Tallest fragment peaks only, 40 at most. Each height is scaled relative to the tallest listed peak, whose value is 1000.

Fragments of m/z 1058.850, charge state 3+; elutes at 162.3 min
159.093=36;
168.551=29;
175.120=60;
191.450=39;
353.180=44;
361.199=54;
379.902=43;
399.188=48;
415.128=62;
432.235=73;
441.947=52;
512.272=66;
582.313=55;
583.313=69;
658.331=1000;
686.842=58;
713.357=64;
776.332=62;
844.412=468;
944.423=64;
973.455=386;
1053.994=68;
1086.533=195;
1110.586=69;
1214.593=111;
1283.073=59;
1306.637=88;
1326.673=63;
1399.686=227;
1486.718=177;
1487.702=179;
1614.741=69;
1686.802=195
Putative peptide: GMDLEETSVLTQALAQSGQQLEWPEAWR as its M+1 isotope (prob. 90%)
Modifications: none
Molecular formula: C138H213N37O47S
Calculated mass: 3172.5135 Da
Matched intensity: 66%
Bond coverage: 11 of 27
From protein: Thymidine phosphorylase (TYMP, P19971)
Position in protein: 82-109
Stretches of unproven order: G1-A15, G18-Q19, P24-E25
Ions assigned:
| m/z | ion |
|---|---|
| 175.120 | y1 |
| 361.199 | y2 |
| 432.235 | y3 |
| 658.331 | y5 |
| 844.412 | y6 |
| 973.455 | y7 |
| 1086.533 | y8 |
| 1214.593 | y9 |
| 1399.686 | y11 |
| 1486.718 | y12 |
| 1614.741 | y13 |
| 159.093 | immonium W |

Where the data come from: Species of origin: Homo sapiens. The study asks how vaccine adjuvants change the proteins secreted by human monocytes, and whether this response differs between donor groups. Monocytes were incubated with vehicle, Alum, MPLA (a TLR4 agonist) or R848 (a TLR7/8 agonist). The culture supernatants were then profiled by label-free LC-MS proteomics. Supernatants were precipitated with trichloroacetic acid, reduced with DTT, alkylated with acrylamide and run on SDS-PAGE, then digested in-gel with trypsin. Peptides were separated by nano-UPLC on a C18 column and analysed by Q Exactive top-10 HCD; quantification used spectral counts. Conditions of this sample: material: monocyte culture supernatant (secretome); method: SDS-PAGE in-gel digest, nanoLC-MS/MS Q Exactive HCD, label-free. Enzyme: trypsin. Which fragmentation method? HCD.